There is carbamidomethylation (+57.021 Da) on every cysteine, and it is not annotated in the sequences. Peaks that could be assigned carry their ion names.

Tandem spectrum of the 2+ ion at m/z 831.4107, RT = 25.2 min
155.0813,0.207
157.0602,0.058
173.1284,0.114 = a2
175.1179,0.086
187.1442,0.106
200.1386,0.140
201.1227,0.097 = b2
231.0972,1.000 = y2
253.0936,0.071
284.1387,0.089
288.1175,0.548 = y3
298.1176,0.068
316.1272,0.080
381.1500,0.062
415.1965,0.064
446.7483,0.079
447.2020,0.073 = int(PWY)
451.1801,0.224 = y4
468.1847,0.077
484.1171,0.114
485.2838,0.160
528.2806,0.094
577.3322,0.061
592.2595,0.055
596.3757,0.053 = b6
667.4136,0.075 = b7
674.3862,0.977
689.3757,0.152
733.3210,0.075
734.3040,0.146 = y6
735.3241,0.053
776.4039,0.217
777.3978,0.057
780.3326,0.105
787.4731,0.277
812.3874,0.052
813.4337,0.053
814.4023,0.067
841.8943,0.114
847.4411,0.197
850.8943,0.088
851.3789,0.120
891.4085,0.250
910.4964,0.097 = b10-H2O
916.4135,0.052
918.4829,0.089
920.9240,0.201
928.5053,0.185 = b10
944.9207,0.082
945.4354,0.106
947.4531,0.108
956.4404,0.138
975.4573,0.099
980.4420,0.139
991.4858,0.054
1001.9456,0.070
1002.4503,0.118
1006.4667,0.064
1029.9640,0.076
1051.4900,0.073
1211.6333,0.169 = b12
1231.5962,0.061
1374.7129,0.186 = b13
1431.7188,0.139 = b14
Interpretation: TVAKPVASSSPWYGPD, 90%
Modified residues: none; Formula: C76H112N18O24; Precursor mass error: -1.7 ppm

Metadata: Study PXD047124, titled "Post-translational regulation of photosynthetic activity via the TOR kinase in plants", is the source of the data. The sample under study is from Nicotiana benthamiana. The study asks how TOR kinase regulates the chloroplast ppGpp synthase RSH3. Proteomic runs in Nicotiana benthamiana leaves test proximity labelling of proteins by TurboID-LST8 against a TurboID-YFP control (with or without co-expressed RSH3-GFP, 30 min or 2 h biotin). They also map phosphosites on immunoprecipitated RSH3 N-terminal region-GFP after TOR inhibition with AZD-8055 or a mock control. Sample details: material: leaf; treatment: AZD-8055 (TOR inhibitor); dose: 10 µM. Cleaved with trypsin. Spectra from Q Exactive, fragmentation method HCD.